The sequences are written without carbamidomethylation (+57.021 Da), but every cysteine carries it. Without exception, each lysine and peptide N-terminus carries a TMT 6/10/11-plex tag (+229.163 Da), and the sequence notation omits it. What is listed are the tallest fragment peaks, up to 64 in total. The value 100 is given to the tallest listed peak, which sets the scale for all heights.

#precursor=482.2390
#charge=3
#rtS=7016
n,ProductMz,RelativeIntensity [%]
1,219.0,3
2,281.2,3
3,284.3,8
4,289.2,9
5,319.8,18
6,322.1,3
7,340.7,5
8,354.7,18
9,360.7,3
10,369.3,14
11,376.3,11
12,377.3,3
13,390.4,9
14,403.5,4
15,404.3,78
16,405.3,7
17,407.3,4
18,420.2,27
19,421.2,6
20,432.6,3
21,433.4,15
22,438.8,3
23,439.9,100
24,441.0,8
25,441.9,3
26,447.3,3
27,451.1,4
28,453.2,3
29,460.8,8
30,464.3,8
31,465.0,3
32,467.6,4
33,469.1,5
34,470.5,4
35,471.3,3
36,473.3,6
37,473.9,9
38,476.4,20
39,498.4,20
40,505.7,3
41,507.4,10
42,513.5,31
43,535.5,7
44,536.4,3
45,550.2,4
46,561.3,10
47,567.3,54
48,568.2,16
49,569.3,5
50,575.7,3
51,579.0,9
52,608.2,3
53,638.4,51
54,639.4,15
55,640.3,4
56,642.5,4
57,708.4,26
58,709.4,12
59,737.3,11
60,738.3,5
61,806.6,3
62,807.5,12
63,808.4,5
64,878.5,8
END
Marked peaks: 289.2 is y2, 420.2 is y3, 567.3 is y4, 638.4 is y5, 319.8 is y5²⁺, 737.3 is y6, 369.3 is y6²⁺, 561.3 is b3, 708.4 is b4, 354.7 is b4²⁺, 807.5 is b5, 404.3 is b5²⁺, 878.5 is b6, 439.9 is b6²⁺, 513.5 is b7²⁺, 579.0 is b8²⁺, 550.2 is y4-NH3, 421.2 is y3 13C, 568.2 is y4 13C, 639.4 is y5 13C, 709.4 is b4 13C, 738.3 is y6 13C, 808.4 is b5 13C
ID: NCGFVAFMNR, secure
Modifications: only the fixed ones
Elemental formula: C60[13C]4H98N17[15N]O16S2
Monoisotopic mass: 1443.6954 Da
Error: -0.2 ppm
Backbone bonds with an ion: 6 of 9
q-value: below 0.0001
Protein match: U2 snRNP-associated SURP motif-containing protein (U2SURP, O15042)
Species: Homo sapiens
Stretches of unproven order: N1-G3, N9-R10

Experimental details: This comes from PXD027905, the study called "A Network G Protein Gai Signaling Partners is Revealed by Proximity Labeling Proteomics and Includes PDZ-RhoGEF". The sample comes from Homo sapiens. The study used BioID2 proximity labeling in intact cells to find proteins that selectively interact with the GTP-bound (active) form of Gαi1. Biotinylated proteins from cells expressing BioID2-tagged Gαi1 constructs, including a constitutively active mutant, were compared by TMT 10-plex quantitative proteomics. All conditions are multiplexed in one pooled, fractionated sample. Protein cleavage by trypsin. Fragmentation: CID; instrument: Orbitrap Fusion. Fragment masses are of low resolution, good to about 0.5 m/z.